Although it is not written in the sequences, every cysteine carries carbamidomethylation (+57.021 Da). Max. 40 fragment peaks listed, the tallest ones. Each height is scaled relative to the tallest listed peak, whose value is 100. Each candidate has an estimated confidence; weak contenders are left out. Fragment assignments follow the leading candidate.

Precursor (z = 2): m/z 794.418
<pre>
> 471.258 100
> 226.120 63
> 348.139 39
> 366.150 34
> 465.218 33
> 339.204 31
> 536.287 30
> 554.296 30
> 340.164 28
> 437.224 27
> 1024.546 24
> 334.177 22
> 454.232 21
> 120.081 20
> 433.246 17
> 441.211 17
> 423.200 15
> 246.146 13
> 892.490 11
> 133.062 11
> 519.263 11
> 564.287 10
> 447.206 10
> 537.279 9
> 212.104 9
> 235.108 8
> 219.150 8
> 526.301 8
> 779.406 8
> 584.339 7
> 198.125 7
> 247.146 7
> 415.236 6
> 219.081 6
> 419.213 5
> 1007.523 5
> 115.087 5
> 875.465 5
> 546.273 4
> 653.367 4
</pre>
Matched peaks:
| m/z | ion |
|---|---|
| 133.06 | y1 |
| 246.15 | y2 |
| 471.26 | y4 |
| 584.34 | y5 |
| 1024.55 | y9 |
| 219.08 | b2 |
| 366.15 | b3 |
| 465.22 | b4 |
| 564.29 | b5 |
| 454.23 | y4-NH3 |
| 1007.52 | y9-NH3 |
| 348.14 | b3-H2O |
| 447.21 | b4-H2O |
| 546.27 | b5-H2O |
| 437.22 | a4 |
| 198.13 | int PQ-CO |
| 212.10 | int PN |
| 219.15 | int FV-CO |
| 226.12 | int PQ |
| 235.11 | int SF |
| 247.15 | int FV |
| 334.18 | int SFV |
| 339.20 | int LPQ |
| 340.16 | int PNQ |
| 433.25 | int SFVV |
| 441.21 | int PNQT |
| 554.30 | int PNQTL |
| 120.08 | Imm-F |
Hits:
- MSFVVPNQTLPQLN, firm
Modifications: none; Calculated mass: 1586.8127 Da; Share of listed intensity explained: 84%; Bonds covered: 8 of 13; Source protein: Inositol polyphosphate 5-phosphatase OCRL (OCRL, Q01968); Position in protein: 397-410; Measured neutral mass: 1586.821 Da; Stretches of unproven order: M1-S2, P6-T9, P11-Q12

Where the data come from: The biological source of the sample is Homo sapiens. Fragmentation = HCD.